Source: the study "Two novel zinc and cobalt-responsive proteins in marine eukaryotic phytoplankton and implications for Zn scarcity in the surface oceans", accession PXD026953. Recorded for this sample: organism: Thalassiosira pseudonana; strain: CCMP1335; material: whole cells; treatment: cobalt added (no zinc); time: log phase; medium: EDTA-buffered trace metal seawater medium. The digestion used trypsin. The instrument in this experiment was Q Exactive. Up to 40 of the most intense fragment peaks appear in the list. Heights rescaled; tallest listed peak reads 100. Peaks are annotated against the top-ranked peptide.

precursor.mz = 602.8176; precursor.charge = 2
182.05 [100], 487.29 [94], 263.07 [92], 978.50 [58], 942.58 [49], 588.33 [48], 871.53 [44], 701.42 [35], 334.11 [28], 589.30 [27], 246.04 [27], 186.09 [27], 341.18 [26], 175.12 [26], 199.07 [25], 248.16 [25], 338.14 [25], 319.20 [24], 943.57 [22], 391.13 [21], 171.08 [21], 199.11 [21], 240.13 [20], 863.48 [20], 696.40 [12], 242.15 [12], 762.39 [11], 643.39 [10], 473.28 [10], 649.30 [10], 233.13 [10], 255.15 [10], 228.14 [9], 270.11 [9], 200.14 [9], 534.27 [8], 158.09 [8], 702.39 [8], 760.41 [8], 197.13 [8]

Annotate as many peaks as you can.
y2 +TK	248.16
y3 +A	319.20
y5 +PA	487.29
y6 +T	588.33
y7 +L	701.42
y9 +GL	871.53
b2 +DM(+15.99)	263.07
b3 +A	334.11
b4 +G	391.13
b2-CH4SO	199.07
b3-CH4SO	270.11
internal TP	199.11
internal PAA	240.13
internal AGL	242.15
internal TPAA	341.18

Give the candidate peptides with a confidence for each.
DM(+15.99)AGLLTPAATK [very strong, 99%]